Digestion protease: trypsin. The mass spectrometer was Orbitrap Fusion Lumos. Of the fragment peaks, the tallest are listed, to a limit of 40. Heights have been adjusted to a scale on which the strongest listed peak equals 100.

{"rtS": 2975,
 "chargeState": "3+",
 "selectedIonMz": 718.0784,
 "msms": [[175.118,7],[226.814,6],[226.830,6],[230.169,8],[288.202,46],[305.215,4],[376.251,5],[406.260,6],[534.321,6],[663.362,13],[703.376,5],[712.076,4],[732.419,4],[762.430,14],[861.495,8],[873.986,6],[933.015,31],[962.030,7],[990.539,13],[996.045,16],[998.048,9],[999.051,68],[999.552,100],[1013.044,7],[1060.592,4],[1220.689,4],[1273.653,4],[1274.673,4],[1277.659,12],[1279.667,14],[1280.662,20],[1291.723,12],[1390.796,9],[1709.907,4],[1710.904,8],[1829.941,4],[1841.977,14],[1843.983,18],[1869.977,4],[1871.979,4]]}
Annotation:
- y1, 175.12
- y2, 288.20
- y7, 1220.69
- y8, 1291.72
- y9, 1390.80
- y12 2+, 873.99
- b1, 406.26
- b2, 534.32
- b3, 663.36
- b4, 762.43
- b5, 861.50
- b7, 1060.59
- b11 2+, 933.02
- precursor-H2O 3+, 712.08
- tag ion, 305.22
Assignment: (tmtpro)-TQEVVAQEQK(tmtpro)DLR
Probability correct: 99%
Other contenders: n/a
Formula: C80[13C]14H160N22[15N]4O30
Theoretical neutral mass: 2151.2145 Da
Precursor mass error: -0.5 ppm
Backbone bonds with an ion: 9 of 12
Order taken from the database: E8-D11